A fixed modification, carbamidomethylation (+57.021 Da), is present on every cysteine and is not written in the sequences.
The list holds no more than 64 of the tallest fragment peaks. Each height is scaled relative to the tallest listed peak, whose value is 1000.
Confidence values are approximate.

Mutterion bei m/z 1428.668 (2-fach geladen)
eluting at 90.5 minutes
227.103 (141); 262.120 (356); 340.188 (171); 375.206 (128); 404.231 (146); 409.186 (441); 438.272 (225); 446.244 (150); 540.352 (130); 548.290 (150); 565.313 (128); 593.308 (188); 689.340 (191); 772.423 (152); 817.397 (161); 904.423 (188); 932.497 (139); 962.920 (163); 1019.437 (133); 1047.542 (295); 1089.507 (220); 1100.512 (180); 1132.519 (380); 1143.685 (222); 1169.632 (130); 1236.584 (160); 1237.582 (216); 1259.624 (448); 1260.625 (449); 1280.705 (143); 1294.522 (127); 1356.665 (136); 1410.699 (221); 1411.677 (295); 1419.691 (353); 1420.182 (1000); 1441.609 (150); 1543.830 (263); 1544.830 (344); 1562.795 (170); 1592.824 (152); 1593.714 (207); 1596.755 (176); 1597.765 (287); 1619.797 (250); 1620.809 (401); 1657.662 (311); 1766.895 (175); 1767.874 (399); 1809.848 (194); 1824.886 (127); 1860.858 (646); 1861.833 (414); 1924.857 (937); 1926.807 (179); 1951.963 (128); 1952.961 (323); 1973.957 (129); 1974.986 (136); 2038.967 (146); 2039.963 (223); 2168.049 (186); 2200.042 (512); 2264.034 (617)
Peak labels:
1420.18 parent-NH3 2+
1924.86 y18
2264.03 y21
409.19 b3
1132.52 y21 2+
262.12 b2
1419.69 parent-H2O 2+
1657.66 y15
593.31 b5
1100.51 y21-CH4SO 2+
340.19 internal PEL
1562.80 b14
962.92 y18 2+
446.24 internal NFLA
1441.61 y13
932.50 b8
1019.44 y9
565.31 a5
375.21 internal NFL
1294.52 y12
Assignment: FNFLAPELPAVSEFSTSETM(ox)GHSADR (0.90)
Mods: oxidation on M20 | Theoretical neutral mass: 2855.3072 Da | Share of listed intensity explained: 37% | Cleavages seen: 8 of 25 | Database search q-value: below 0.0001 | Order not fixed by the main ion series: F1-N2, L4-A5, P6-L8, P9-V11, S12-E13, S15-S17, E18-R26

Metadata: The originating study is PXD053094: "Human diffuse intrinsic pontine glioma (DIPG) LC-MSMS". Sample species: Homo sapiens. Sample conditions: material: anti-Flag immunoprecipitate from whole-cell lysate; extract: Flag affinity pull-down, SDS-PAGE gel bands. Enzyme used for proteolysis: trypsin. The mass spectrometer used was Q Exactive HF, with HCD as the fragmentation method.